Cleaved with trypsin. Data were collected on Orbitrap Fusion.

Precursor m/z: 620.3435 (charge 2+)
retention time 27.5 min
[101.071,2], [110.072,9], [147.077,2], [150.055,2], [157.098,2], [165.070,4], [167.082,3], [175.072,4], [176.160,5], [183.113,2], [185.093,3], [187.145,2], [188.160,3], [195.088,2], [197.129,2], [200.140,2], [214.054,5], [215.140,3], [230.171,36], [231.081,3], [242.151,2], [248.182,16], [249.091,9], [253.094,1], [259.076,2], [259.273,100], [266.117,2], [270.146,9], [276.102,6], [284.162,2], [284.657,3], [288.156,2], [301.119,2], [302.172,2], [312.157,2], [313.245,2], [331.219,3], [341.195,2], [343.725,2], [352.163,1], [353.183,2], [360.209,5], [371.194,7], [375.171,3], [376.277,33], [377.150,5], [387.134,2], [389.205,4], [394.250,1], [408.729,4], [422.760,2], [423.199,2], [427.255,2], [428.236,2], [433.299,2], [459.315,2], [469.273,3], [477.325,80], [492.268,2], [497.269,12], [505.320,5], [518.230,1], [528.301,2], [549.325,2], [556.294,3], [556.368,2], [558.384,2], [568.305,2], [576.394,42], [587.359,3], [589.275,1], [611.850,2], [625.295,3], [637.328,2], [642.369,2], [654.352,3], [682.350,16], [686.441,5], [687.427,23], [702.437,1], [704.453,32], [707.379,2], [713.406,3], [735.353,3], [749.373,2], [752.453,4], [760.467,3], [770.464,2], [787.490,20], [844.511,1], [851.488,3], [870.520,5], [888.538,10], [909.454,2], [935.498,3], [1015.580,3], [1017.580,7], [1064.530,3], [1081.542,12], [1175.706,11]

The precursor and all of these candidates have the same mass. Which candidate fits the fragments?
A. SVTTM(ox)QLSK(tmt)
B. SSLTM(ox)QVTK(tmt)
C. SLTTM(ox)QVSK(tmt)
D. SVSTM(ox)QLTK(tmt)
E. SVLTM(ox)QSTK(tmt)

The answer is B.

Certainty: very high, 99%
Assignments: 101.07 is imm Q; 147.08 is a2; 175.07 is b2; 230.17 is intact tag; 270.15 is b3-18; 284.16 is int SLT-18; 288.16 is b3; 302.17 is int SLT; 343.73 is y4-18^2; 371.19 is b4-18; 375.17 is int M(ox)QV; 376.28 is y1; 377.15 is int TM(ox)Q; 389.21 is b4; 459.32 is y2-18; 477.33 is y2; 518.23 is b5-18; 558.38 is y3-18; 576.39 is y3; 686.44 is y4-18; 687.43 is y4-17; 704.45 is y4; 787.49 is y5-64; 851.49 is y5; 888.54 is y6-64